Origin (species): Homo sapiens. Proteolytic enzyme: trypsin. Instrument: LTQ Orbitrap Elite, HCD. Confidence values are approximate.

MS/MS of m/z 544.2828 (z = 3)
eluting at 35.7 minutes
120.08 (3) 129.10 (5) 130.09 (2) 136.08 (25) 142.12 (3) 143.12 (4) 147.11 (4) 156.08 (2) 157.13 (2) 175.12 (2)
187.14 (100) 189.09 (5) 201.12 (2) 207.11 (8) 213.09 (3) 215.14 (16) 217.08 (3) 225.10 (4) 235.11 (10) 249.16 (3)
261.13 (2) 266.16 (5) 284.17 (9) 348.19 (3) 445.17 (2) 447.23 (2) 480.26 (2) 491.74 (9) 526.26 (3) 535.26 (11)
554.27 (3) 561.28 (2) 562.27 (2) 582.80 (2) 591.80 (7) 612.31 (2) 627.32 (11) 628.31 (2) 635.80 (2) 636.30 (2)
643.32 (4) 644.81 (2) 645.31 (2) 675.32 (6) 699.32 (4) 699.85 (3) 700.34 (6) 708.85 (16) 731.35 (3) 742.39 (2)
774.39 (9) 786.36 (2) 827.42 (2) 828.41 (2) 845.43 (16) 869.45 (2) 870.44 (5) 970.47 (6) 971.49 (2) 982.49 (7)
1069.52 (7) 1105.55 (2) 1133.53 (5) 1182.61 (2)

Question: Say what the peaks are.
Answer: 147.11 y1; 284.17 y2; 447.23 y3; 561.28 y4; 675.32 y5; 774.39 y6; 845.43 y7; 982.49 y8; 491.74 y8 2+; 1069.52 y9; 535.26 y9 2+; 1182.61 y10; 591.80 y10 2+; 627.32 y11 2+; 708.85 y12 2+; 215.14 b2; 129.10 y1-H2O; 130.09 y1-NH3; 266.16 y2-H2O; 828.41 y7-NH3; 526.26 y9-H2O 2+; 582.80 y10-H2O 2+; 699.85 y12-H2O 2+; 700.34 y12-NH3 2+; 187.14 a2; 201.12 int. LS; 207.11 int. YA-CO; 225.10 int. SH; 235.11 int. YA; 136.08 Y immonium

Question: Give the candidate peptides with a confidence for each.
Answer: TLYALSHAVNNYHK
Assignment confidence: 99%

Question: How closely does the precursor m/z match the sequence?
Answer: m/z calculated: 544.2827. Resulting error: +0.1 ppm.

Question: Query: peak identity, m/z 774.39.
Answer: The ion y6 gives the peak at m/z 774.39; it corresponds to the last 6 residues (VNNYHK), charge 1+.